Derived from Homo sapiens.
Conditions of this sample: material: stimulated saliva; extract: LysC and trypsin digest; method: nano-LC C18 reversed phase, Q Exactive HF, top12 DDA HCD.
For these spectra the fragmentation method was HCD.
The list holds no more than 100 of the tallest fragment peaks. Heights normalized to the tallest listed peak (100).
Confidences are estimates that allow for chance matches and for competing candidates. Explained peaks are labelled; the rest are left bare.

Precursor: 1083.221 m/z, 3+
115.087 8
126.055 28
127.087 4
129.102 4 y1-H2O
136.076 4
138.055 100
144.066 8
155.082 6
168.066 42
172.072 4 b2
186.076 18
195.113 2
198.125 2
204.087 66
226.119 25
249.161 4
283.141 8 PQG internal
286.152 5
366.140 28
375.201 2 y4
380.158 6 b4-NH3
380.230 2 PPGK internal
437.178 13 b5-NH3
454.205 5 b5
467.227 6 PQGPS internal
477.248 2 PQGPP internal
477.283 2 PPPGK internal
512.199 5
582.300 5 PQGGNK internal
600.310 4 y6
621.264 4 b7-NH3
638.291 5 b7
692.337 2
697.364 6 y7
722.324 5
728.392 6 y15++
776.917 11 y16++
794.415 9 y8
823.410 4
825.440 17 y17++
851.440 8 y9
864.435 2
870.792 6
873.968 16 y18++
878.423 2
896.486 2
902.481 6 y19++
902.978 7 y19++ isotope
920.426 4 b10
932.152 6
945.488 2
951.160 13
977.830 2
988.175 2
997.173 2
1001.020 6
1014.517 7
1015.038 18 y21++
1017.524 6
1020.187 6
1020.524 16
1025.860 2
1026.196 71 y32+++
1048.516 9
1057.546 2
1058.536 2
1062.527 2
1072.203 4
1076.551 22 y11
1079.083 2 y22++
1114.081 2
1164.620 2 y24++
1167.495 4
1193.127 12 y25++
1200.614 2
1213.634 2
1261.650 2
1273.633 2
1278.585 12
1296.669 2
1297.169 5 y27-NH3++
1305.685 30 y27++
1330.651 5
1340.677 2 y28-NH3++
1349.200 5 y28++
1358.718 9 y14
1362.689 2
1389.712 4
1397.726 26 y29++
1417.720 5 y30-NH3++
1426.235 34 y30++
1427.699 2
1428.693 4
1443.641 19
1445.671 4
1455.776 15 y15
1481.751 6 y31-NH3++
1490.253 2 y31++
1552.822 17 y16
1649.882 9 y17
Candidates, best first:
1) GNPQGPSPQGGNKPQGPPPPPGKPQGPPPQGGNK - 0.99
PTMs: none
Calculated mass: 3246.6283 Da
Intensity explained: 46%
Bond coverage: 22 of 33
Stretches of unproven order: G1-N2, P8-Q9, G11-N12, P14-Q15, P21-K23, P24-Q25, P29-Q30, G31-K34